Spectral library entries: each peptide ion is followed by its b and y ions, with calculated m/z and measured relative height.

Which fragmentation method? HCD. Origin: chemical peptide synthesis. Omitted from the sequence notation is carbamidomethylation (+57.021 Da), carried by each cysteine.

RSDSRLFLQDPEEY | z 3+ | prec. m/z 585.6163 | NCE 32
182.081 420 y_1
311.124 20 y_2
359.167 80 b_3
431.730 20 b_7^2
488.272 40 b_8^2
537.219 10 y_4
552.301 100 b_9^2
602.300 10 b_5
609.815 999 b_10^2
658.341 80 b_11^2
722.863 500 b_12^2
787.384 410 b_13^2

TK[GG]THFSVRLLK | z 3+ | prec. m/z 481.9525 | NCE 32
147.113 240 y_1
187.144 20 y_3^2
260.197 30 y_2
291.653 40 b_4^2
344.193 90 b_2
358.245 30 y_6^2
365.188 30 b_5^2
373.281 30 y_3
408.704 10 b_6^2
431.779 160 y_7^2
445.241 50 b_3
500.309 370 y_8^2
529.382 60 y_4
536.288 120 b_8^2
550.832 999 y_9^2
582.299 150 b_4
592.830 90 b_9^2
628.450 100 y_5
649.372 80 b_10^2
671.901 200 y_10^2
715.482 509 y_6
729.368 20 b_5
862.551 539 y_7
999.610 70 y_8
1100.657 60 y_9

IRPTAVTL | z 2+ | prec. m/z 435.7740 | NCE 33
132.102 300 y_1
233.150 569 y_2
270.192 60 b_2
370.227 90 b_7^2
468.293 100 b_4
539.330 999 b_5
638.398 779 b_6
739.446 180 b_7

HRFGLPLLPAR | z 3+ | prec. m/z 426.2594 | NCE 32
172.108 90 y_3^2
175.119 270 y_1
228.650 20 y_4^2
246.156 60 y_2
249.632 90 b_4^2
294.167 60 b_2
306.174 180 b_5^2
333.719 100 y_6^2
343.209 999 y_3
354.701 639 b_6^2
411.243 120 b_7^2
456.293 579 y_4
498.257 190 b_4
569.377 370 y_5
611.341 699 b_5
666.430 290 y_6
708.394 20 b_6
821.478 200 b_7
934.562 10 b_8

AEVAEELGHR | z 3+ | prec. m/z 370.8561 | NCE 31
156.593 30 y_2^2
175.119 679 y_1
185.103 50 y_3^2
201.087 999 b_2
241.645 90 y_4^2
300.155 130 b_3
306.167 50 y_5^2
312.178 220 y_2
369.199 819 y_3
370.688 80 y_6^2
406.206 350 y_7^2
455.741 50 y_8^2
482.283 609 y_4
611.326 659 y_5
740.369 619 y_6
811.406 589 y_7

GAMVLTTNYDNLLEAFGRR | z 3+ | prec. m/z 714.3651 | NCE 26
260.106 210 b_3
359.175 180 b_4
472.259 60 b_5
538.304 50 y_9^2
573.307 10 b_6
595.817 10 y_10^2
677.349 50 y_11^2
734.371 120 y_12^2
735.390 30 y_6
784.894 280 y_13^2
835.418 869 y_14^2
891.960 999 y_15^2
941.495 250 y_16^2
1007.015 30 y_17^2

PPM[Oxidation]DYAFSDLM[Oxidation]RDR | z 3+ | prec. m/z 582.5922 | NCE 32
175.119 856 y_1
195.113 171 b_2
223.627 29 y_3^2
290.146 86 y_2
342.148 86 b_3
353.687 999 y_5^2
411.200 57 y_6^2
454.716 57 y_7^2
457.175 143 b_4
528.251 171 y_8^2
563.769 285 y_9^2
620.238 86 b_5
645.301 713 y_10^2
691.276 228 b_6
702.814 713 y_11^2
706.366 86 y_5
776.332 342 y_12^2
786.329 114 b_13^2
824.858 400 y_13^2
838.344 57 b_7
1040.403 143 b_9

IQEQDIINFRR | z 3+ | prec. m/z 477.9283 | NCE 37
175.119 529 y_1
242.150 180 b_2
296.669 90 y_4^2
353.211 170 y_5^2
371.193 20 b_3
409.753 999 y_6^2
467.267 230 y_7^2
478.288 100 y_3
531.296 450 y_8^2
592.331 80 y_4
595.817 659 y_9^2
614.278 30 b_5
659.847 350 y_10^2
705.415 110 y_5
818.500 70 y_6
933.526 50 y_7
1061.585 20 y_8

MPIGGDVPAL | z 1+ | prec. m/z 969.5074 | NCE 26
229.101 10 b_2
300.192 210 y_3
342.185 40 b_3
399.206 20 b_4
399.260 40 y_4
456.228 20 b_5
571.254 250 b_6
628.330 30 y_7
670.323 999 b_7
741.414 10 y_8
767.376 20 b_8
838.413 100 b_9

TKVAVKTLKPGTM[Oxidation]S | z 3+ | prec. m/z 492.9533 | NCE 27
106.050 64 y_1
230.150 322 b_2
253.085 48 y_2
314.213 32 b_6^2
329.218 113 b_3
364.737 64 b_7^2
400.255 64 b_4
421.279 32 b_8^2
425.721 48 y_8^2
485.326 64 b_9^2
489.768 97 y_9^2
499.324 210 b_5
508.207 242 y_5
539.302 48 y_10^2
574.821 177 y_11^2
612.887 48 b_12^2
624.355 999 y_12^2
627.419 113 b_6
636.302 129 y_6
686.405 64 b_13^2
688.403 48 y_13^2
749.386 113 y_7
850.434 161 y_8
978.529 16 y_9

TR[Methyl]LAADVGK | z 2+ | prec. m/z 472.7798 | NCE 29
147.113 140 y_1
204.134 290 y_2
303.203 400 y_3
321.682 20 b_6^2
456.293 10 b_4
489.267 10 y_5
527.330 30 b_5
560.304 10 y_6
642.357 999 b_6
673.388 40 y_7
741.425 200 b_7
798.447 230 b_8

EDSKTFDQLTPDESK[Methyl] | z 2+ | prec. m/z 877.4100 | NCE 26
161.128 20 y_1
248.160 200 y_2
377.203 200 y_3
460.204 80 b_4
561.251 110 b_5
589.283 509 y_5
690.330 360 y_6
708.320 70 b_6
711.859 90 y_12^2
755.375 999 y_13^2
803.415 170 y_7
812.889 80 y_14^2
823.347 340 b_7
931.473 350 y_8
951.405 20 b_8
1046.500 240 y_9
1064.490 110 b_9
1165.537 150 b_10
1193.568 320 y_10
1294.616 430 y_11
1377.617 80 b_12
1506.659 80 b_13

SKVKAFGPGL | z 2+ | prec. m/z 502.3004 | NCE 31
132.102 230 y_1
216.134 509 b_2
286.176 709 y_3
315.203 320 b_3
343.198 280 y_4
359.716 100 b_7^2
490.266 180 y_5
561.303 120 y_6
661.403 120 b_6
689.398 509 y_7
718.425 450 b_7
788.466 999 y_8
872.499 250 b_9